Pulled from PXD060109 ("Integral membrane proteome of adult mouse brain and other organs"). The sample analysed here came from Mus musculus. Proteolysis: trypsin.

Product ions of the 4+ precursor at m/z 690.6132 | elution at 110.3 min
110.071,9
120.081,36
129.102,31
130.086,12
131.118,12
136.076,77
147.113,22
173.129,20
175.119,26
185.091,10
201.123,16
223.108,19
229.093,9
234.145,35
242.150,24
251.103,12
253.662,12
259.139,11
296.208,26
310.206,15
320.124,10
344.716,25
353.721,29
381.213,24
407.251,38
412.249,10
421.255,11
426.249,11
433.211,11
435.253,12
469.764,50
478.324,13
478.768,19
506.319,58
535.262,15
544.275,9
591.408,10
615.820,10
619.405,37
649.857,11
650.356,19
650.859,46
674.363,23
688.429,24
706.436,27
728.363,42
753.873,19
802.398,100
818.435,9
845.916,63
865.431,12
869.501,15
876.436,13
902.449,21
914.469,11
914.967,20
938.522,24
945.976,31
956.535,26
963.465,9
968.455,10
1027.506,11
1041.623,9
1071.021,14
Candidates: {"IRHVISYSLSPFEQRAFPSYFSK": 0.99}
PTMs: none
Intensity explained: 76%
Bond coverage: 15 of 22
Protein: Cytochrome b-c1 complex subunit 8 (Uqcrq, Q9CQ69)
Protein positions: 11-33
Taxon: Mus musculus
Order not fixed by the main ion series: I1-H3, F12-E13, Q14-F17, P18-S19
Marked peaks:
y1	147.113
y2	234.145
y3	381.213
y4	544.275
y6	728.363
y10^2	615.820
y12^2	753.873
y13^2	802.398
y13^3	535.262
y14^2	845.916
y15^2	902.449
y16^2	945.976
y17^2	1027.506
y18^2	1071.021
b3	407.251
b4	506.319
b4^2	253.662
b5	619.405
b5^2	310.206
b6	706.436
b6^2	353.721
b7	869.501
b7^2	435.253
b8	956.535
b8^2	478.768
y1-18	129.102
y1-17	130.086
b6-18	688.429
b6-18^2	344.716
b7-18^2	426.249
b8-18	938.522
b8-18^2	469.764
a4	478.324
a5	591.408
internal IS-28	173.129
internal SP	185.091
internal IS	201.123
internal SY-28	223.108
internal SY	251.103
H immonium	110.071
F immonium	120.081
Y immonium	136.076